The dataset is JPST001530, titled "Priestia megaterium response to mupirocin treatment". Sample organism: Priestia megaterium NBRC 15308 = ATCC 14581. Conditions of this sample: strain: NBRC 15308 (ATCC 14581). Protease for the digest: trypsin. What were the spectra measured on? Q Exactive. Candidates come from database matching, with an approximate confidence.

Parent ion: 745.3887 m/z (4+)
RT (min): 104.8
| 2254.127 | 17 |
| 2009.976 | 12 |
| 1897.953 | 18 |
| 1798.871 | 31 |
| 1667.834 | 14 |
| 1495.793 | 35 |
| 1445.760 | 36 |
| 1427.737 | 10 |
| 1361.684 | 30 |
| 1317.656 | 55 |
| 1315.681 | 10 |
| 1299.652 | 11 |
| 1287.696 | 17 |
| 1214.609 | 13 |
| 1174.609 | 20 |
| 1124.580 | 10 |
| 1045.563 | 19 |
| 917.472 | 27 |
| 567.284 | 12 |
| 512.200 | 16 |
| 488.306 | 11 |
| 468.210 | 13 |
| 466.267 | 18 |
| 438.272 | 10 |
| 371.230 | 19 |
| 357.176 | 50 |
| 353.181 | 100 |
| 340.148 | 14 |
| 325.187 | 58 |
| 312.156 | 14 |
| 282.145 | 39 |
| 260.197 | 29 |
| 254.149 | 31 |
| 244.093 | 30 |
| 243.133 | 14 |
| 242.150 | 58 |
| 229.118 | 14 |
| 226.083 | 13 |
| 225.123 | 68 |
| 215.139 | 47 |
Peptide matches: {"ELGALIQDIQVMGDHAIEKWNEVELK": "99%"}
Modifications: none | Chemical formula: C132H212N34O42S | Precursor error: +1.3 ppm | Intensity explained: 66% | Protein match: Zinc-ribbon domain-containing protein (BG04_3385, A0A0B6AJZ5) | Measured neutral mass: 2977.526 Da | Order taken from the database: E1-L2, G3-Q7, D8-Q10, G13-D14, H15-A16, N21-E22, V23-E24, L25-K26
Annotated peaks: 215.14 = a2; 225.12 = b2-H2O; 229.12 = internal-DI; 242.15 = internal-IQ; 243.13 = b2; 244.09 = internal-QD; 260.20 = y2; 282.15 = b3-H2O; 353.18 = b4-H2O; 357.18 = internal-IQD; 371.23 = y3-H2O; 466.27 = b5-H2O; 488.31 = y4; 917.47 = y7; 1045.56 = y8; 1124.58 = b20++; 1174.61 = y9; 1287.70 = y10; 1495.79 = y12; 1667.83 = y14; 1798.87 = y15; 1897.95 = y16; 2254.13 = y19